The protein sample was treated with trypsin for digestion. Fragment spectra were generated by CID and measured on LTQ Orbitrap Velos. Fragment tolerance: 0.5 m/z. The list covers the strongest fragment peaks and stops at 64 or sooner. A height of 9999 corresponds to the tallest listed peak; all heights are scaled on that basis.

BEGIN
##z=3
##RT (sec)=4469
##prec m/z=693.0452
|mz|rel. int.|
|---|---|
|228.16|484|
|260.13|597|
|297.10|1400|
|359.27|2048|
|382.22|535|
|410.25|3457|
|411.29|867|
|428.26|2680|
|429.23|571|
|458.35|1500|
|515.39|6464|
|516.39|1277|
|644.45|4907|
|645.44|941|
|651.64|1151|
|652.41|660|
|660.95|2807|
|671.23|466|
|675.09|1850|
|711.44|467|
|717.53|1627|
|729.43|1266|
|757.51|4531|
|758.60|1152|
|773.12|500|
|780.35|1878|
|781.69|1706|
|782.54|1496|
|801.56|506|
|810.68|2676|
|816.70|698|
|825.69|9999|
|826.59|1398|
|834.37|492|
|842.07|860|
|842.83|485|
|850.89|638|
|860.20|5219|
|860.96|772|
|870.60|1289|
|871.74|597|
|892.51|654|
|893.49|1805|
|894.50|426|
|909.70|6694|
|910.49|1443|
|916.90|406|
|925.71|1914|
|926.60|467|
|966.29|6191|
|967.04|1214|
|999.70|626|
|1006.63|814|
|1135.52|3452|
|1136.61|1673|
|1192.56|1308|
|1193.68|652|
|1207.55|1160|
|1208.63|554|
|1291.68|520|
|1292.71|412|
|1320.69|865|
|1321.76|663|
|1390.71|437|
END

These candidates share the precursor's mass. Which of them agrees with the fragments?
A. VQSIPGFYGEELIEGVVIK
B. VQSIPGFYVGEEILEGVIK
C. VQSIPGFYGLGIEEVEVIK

A.

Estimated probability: 0.99
Peak labels: 825.69 y15 2+, 909.70 b17 2+, 515.39 y5, 966.29 b18 2+, 860.20 b16 2+, 644.45 y6, 757.51 y7, 410.25 b4-H2O, 660.95 b12 2+, 428.26 b4, 810.68 b15 2+, 359.27 y3, 925.71 y17 2+, 675.09 y12 2+, 717.53 b13 2+, 458.35 y4, 297.10 b3-H2O, 870.60 y8, 516.39 y5 M+1, 729.43 b7, 1207.55 b11, 758.60 y7 M+1, 645.44 y6 M+1, 1320.69 b12, 1321.76 b12 M+1, 892.51 b8, 850.89 b16-H2O 2+, 999.70 y9, 260.13 y2, 871.74 y8 M+1, 429.23 b4 M+1, 1208.63 b11 M+1, 801.56 b15-H2O 2+, 773.12 b14-H2O 2+, 228.16 b2, 711.44 b7-H2O